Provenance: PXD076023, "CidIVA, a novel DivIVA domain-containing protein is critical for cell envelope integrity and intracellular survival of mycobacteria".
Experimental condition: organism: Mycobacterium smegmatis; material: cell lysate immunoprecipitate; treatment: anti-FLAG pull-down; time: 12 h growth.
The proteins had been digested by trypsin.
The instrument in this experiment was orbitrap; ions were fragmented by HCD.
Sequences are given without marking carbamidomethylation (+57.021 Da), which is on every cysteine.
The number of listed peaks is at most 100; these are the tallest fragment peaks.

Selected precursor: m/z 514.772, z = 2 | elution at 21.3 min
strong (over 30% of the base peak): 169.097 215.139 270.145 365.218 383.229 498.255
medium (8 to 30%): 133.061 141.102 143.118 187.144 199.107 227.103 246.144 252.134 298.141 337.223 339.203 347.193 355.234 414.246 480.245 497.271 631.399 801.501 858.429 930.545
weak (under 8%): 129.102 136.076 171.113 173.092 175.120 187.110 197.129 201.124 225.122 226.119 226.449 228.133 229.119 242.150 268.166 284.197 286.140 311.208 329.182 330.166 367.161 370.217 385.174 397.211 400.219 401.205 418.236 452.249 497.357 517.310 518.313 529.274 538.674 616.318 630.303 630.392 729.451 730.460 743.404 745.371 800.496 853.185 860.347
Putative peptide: AVDLTDPAAR (90%)
Theoretical neutral mass: 1027.5298 Da
Bonds covered: 5 of 9
Neutral mass: 1027.529 Da
What each peak is: 414.246 y4+ | 143.118 a2+ | 858.429 y8+ | 175.120 y1+ | 171.113 b2+ | 286.140 b3+ | 743.404 y7+ | 529.274 y5+
Likely co-fragmented peptide: PEAVIVATAR (2+, m/z 513.80): 227.103 b2+ | 298.141 b3+ | 397.211 b4+ | 517.310 y5+ | 630.392 y6+ | 800.496 y8+